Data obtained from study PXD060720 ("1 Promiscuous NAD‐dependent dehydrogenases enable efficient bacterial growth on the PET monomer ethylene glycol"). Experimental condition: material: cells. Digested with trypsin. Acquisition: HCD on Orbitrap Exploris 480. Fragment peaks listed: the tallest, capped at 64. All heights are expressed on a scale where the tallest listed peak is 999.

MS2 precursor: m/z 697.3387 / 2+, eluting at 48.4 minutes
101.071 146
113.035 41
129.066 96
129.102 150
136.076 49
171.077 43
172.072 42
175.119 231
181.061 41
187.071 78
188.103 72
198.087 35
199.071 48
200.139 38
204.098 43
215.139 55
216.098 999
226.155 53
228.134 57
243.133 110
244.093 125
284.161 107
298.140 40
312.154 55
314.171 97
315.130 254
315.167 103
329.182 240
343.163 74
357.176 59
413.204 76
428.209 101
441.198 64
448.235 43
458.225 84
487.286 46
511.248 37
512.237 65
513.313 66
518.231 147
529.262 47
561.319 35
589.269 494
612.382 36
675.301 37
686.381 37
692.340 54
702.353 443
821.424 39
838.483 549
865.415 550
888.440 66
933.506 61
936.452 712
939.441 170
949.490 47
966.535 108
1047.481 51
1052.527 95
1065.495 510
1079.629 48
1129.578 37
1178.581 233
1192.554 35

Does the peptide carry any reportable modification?
No, there is none to report.

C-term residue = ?
R (arginine).

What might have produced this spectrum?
{"TNLEAYIANNDR": "99%"}

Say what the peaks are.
{"y1+": 175.119, "y4+": 518.231, "y5+": 589.269, "y6+": 702.353, "y7+": 865.415, "y8+": 936.452, "y9+": 1065.495, "y10+": 1178.581, "b2+": 216.098, "b3+": 329.182, "b4+": 458.225, "b5+": 529.262, "y9-H2O+": 1047.481, "b2-H2O+": 198.087, "b2-NH3+": 199.071, "b3-NH3+": 312.154, "b4-NH3+": 441.198, "b5-H2O+": 511.248, "b5-NH3+": 512.237, "b6-NH3+": 675.301, "a2+": 188.103, "int. NL-CO": 200.139, "int. LE-CO": 215.139, "int. NL": 228.134, "int. LE": 243.133, "int. LEA": 314.171, "int. NLE": 357.176, "Imm-Y": 136.076}

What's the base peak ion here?
The signal at m/z 216.098 corresponds to b2+, namely the first 2 residues (TN), charge 1+.

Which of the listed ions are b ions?
b2, b3, b4 and b5.

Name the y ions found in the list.
y1, y4, y5, y6, y7, y8, y9 and y10.